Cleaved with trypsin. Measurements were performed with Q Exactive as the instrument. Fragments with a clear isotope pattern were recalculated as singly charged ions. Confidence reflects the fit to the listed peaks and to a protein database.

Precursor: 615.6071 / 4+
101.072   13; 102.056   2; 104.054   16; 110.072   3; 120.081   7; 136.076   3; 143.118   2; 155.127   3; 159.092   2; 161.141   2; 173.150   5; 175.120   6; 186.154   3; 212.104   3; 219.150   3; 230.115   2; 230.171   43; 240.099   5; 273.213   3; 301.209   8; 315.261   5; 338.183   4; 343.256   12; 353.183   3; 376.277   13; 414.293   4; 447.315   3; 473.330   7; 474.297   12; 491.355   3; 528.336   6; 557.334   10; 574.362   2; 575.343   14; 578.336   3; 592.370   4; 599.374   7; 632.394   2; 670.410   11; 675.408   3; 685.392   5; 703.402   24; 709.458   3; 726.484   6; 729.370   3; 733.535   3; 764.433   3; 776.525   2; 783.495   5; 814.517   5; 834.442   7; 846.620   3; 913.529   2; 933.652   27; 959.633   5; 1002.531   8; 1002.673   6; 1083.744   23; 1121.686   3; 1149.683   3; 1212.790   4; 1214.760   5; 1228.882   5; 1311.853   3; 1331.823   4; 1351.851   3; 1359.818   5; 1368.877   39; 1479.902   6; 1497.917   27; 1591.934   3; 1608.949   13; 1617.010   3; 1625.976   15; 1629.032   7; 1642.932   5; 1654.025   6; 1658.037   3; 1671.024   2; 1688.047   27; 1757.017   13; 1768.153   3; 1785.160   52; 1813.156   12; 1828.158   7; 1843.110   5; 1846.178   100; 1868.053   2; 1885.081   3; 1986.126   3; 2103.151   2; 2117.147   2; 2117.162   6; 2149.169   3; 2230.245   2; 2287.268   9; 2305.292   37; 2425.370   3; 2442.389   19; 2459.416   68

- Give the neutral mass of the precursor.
  Computed: 2458.399 Da. Method: (m/z − 1.00728) × 4.

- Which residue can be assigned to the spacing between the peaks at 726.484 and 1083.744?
  The two peaks differ by 357.260; this matches lysine (K) with a TMT 6/10/11-plex tag, residue mass 357.258.

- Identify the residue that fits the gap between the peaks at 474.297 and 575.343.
  With a residue mass of 101.048, threonine (T) matches the gap of 101.046.

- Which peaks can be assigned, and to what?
  376.277  y1 +K[+229.1629]
473.330  y2 +P
726.484  y4 +PR
1083.744  y5 +K[+229.1629]
1212.790  y6 +E
1311.853  y7 +V
1368.877  y8 +G
1497.917  y9 +E
1625.976  y10 +Q
1757.017  y11 +M
1885.081  y12 +Q
1986.126  y13 +T
2117.162  y14 +M
343.256  b1 +[+229.1629]-I
474.297  b2 +M
575.343  b3 +T
703.402  b4 +Q
834.442  b5 +M
709.458  y4-NH3
1351.851  y8-NH3
1479.902  y9-H2O
1608.949  y10-NH3
1868.053  y12-NH3
557.334  b3-H2O
685.392  b4-H2O
315.261  a1
675.408  a4
2459.416  p
101.072  imm. Q
102.056  imm. E
104.054  imm. M
230.171  tag ion

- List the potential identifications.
  [+229.1629]-IMTQMQEGVEK[+229.1629]PRPK[+229.1629]
ID confidence: firm, 99%